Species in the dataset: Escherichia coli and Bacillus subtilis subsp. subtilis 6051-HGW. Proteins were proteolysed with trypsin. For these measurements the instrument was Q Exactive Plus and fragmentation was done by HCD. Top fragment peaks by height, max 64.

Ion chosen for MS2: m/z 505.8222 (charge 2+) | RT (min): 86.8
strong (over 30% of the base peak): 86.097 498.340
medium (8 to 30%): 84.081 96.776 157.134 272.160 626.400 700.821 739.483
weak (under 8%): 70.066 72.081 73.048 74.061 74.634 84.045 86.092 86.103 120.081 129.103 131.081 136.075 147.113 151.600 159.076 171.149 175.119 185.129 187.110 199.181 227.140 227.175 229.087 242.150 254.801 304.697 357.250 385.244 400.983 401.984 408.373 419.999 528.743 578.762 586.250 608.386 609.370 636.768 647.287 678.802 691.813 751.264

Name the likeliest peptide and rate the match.
TGLIQPLIR [high]

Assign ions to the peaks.
175.12 is y(1) | 498.34 is y(4) | 626.40 is y(5) | 739.48 is y(6) | 159.08 is b(2) | 272.16 is b(3) | 385.24 is b(4) | 609.37 is y(5)-NH3 | 74.06 is a(1) | 131.08 is a(2) | 357.25 is a(4) | 199.18 is int(LI-CO) | 227.18 is int(LI) | 242.15 is int(IQ) | 70.07 is immonium P | 84.05 is immonium Q-NH3 | 86.10 is immonium L/I

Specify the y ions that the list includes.
y1, y4, y5 and y6.